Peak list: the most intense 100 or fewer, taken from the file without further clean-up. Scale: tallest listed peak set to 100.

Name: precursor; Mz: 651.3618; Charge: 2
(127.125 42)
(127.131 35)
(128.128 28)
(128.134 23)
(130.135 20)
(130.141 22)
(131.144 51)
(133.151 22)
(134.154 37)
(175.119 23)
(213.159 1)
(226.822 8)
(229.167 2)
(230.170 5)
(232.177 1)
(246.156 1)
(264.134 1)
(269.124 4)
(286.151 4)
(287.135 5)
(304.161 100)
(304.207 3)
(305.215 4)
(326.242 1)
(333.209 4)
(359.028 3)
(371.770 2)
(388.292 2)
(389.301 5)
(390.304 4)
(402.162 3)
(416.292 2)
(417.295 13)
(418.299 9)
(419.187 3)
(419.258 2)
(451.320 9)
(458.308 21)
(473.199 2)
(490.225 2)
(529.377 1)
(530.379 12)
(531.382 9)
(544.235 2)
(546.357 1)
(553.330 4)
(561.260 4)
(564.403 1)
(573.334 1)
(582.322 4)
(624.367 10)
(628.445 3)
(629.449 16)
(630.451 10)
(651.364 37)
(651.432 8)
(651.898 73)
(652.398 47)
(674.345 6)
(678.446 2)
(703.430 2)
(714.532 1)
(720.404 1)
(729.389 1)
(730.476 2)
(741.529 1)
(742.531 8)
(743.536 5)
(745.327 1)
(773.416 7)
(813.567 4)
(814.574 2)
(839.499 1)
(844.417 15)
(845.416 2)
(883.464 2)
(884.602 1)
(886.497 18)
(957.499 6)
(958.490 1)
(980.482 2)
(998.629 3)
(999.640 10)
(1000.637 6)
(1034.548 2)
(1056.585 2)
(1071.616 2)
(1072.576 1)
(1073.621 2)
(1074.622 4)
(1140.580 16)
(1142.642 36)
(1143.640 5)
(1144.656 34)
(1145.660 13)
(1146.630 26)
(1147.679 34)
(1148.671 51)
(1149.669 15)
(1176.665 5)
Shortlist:
#1 (+304.21)-NYFDLVAR | 90%
Explained intensity: 35%
Measured neutral mass: 1300.709 Da
Fragment matches: 127.125 = reporter ion, 127.131 = reporter ion, 128.128 = reporter ion, 128.134 = reporter ion, 130.135 = reporter ion, 130.141 = reporter ion, 131.144 = reporter ion, 133.151 = reporter ion, 134.154 = reporter ion, 175.119 = y1, 246.156 = y2, 305.215 = tag ion, 419.258 = b1, 458.308 = y4, 573.334 = y5, 582.322 = b2, 651.364 = parent^2+, 720.404 = y6, 729.389 = b3, 844.417 = b4, 845.416 = b4 isotope, 883.464 = y7, 957.499 = b5

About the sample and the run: The digest was prepared with trypsin. MS instrument: Orbitrap Fusion Lumos.